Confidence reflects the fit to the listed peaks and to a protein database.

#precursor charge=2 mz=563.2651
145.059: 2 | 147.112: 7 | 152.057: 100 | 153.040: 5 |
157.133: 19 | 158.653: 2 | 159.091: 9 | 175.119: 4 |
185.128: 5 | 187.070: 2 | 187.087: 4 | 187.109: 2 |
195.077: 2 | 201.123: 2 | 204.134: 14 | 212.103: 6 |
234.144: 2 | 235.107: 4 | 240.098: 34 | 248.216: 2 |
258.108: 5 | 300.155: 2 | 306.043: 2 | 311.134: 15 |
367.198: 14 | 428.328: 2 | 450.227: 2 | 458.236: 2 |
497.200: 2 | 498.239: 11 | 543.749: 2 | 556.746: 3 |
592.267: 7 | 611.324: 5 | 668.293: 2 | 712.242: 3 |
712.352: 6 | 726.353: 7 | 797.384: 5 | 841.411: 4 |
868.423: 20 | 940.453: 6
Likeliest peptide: EQAADLMYGK
Estimated confidence: 0.99
Modified residues: none
Theoretical neutral mass: 1124.5172 Da
Precursor mass error: -1.4 ppm
Matched intensity: 40%
Bonds covered: 8 of 9
Source protein: Unconventional myosin-Ie (hum-1, Q19901)
Position in protein: 718-727
Stretches of unproven order: E1-Q2
Identified fragments: 147.112 is y1 | 187.109 is y2-NH3 | 204.134 is y2 | 240.098 is b2-H2O | 258.108 is b2 | 300.155 is internal ADL | 311.134 is b3-H2O | 367.198 is y3 | 497.200 is b5-H2O | 498.239 is y4 | 611.324 is y5 | 726.353 is y6 | 797.384 is y7 | 868.423 is y8

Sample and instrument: Origin (species): Caenorhabditis elegans. Sample conditions: material: whole worm lysate, RNA bait pulldown; time: gravid adult; medium: NGM plates with E. coli HB101. The peptides come from proteins digested with trypsin. Acquired on Q Exactive. Fragment peaks have been charge-reduced to 1+ wherever their charge could be determined.